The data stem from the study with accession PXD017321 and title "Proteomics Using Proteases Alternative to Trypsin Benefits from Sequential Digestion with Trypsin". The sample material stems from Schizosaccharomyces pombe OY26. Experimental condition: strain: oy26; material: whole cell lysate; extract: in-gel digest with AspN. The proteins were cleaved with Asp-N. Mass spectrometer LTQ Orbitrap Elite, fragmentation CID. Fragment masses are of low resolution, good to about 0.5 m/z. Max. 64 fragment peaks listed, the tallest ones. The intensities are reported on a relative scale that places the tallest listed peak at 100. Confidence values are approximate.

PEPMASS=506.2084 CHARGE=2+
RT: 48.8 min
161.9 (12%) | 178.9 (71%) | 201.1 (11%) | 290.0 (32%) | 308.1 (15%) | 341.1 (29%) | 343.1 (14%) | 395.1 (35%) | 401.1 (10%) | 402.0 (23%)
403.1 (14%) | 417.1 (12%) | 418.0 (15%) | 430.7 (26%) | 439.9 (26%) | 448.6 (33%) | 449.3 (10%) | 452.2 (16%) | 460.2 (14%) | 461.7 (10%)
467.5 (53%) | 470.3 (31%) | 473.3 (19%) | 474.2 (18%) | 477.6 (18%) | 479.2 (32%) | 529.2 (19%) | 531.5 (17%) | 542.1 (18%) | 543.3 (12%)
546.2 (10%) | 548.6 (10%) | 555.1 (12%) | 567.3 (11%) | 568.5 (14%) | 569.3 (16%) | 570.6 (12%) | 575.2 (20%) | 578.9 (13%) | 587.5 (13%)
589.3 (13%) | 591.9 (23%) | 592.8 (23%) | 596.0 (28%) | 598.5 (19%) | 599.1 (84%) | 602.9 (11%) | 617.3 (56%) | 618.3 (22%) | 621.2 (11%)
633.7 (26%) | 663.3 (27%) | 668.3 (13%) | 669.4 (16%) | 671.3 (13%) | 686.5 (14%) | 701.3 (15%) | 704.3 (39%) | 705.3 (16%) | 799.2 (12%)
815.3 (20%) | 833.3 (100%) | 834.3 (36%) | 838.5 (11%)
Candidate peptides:
1. DPKEFSEC(+57.02) - very strong, 99%
Molecular formula: C42H62N10O17S | Calculated mass: 1010.4015 Da | Share of listed intensity explained: 41% | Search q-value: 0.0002 | Protein match: Aspartate-semialdehyde dehydrogenase (hom2, P78780) | Location: 70-77 | Measured neutral mass: 1010.402 Da
Ion assignments:
| m/z | ion |
|---|---|
| 178.9 | y1 |
| 308.1 | y2 |
| 395.1 | y3 |
| 542.1 | y4 |
| 671.3 | y5 |
| 799.2 | y6 |
| 448.6 | y7++ |
| 341.1 | b3 |
| 470.3 | b4 |
| 617.3 | b5 |
| 704.3 | b6 |
| 833.3 | b7 |
| 290.0 | y2-H2O |
| 452.2 | b4-H2O |
| 815.3 | b7-H2O |
| 618.3 | b5 13C |
| 705.3 | b6 13C |
| 834.3 | b7 13C |